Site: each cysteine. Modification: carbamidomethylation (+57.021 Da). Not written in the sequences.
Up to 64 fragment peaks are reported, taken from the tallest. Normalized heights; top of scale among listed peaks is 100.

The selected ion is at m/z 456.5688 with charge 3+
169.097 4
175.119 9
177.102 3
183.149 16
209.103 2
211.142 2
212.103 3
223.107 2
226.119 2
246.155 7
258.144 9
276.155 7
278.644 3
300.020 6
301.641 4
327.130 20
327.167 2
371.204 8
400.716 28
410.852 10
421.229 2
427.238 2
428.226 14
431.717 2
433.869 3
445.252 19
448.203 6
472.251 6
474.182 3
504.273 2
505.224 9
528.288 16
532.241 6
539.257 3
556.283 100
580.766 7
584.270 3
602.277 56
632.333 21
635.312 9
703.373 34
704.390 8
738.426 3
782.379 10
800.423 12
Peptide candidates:
1. RVDGQPLPGGDEK (99%)
Monoisotopic mass: 1366.6841 Da
Explained intensity: 56%
Backbone bonds with an ion: 7 of 12
Observed mass: 1366.685 Da
Order taken from the database: R1-D3, P6-L7, G10-D11, E12-K13
Peak identities: b3-H2O++ at 177.10, int PL-CO at 183.15, int PL at 211.14, int PGG at 212.10, int QP at 226.12, y2-H2O at 258.14, y2 at 276.16, b5++ at 278.64, y6++ at 301.64, int PGGD at 327.13, b3 at 371.20, b4 at 428.23, y4 at 448.20, y5 at 505.22, a5 at 528.29, b5-NH3 at 539.26, b5 at 556.28, y6-H2O at 584.27, y6 at 602.28

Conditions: This one is from Pseudomonas aeruginosa PAO1. Recorded for this sample: material: cells; medium: M9 minimal medium; time: 16 h (mid-log phase). Proteolysis was carried out with trypsin. Instrument = Q Exactive.